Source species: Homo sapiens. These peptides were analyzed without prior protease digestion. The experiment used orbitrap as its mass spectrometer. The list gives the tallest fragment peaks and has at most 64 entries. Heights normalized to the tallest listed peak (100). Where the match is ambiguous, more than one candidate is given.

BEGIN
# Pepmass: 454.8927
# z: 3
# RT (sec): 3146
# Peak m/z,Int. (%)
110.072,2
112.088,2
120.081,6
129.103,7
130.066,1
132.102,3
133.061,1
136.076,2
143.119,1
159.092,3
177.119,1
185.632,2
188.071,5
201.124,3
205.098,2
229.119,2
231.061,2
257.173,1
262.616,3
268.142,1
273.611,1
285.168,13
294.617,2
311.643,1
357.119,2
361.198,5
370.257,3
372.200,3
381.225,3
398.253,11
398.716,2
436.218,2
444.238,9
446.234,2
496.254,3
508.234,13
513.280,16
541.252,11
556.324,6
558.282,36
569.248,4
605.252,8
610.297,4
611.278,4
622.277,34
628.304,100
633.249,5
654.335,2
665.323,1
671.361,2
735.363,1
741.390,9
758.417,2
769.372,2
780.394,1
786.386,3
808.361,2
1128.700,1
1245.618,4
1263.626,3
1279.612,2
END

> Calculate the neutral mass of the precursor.
1361.656 Da, calculated as (m/z − 1.00728) × 3.

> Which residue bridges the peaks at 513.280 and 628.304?
Between the peaks lies a gap of 115.024, matching aspartate (D), for which the residue mass is 115.027.

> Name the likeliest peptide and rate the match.
RQLDDLNM[+15.9949]RW (confident)

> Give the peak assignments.
112.088  Imm-R-NH3
159.092  Imm-W
201.124  internal-LD-CO
205.098  y1
229.119  internal-LD
231.061  internal-DD
257.173  a2
268.142  b2-NH3
285.168  b2
311.643  y4++
361.198  y2
370.257  a3
381.225  b3-NH3
398.253  b3
444.238  y3-CH4SO
496.254  b4-NH3
508.234  y3
513.280  b4
558.282  y4-CH4SO
605.252  y4-NH3
610.297  b5-H2O
611.278  b5-NH3
622.277  y4
628.304  b5
671.361  y5-CH4SO
735.363  y5
741.390  b6
786.386  y6-CH4SO

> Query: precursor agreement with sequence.
m/z calculated: 454.8909. Resulting error: +3.8 ppm.

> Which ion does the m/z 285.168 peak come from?
The ion at m/z 285.168 is b2, corresponding to the first 2 residues (RQ), charge 1+.

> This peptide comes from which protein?
Utrophin (UTRN, P46939), residues 2772 to 2781.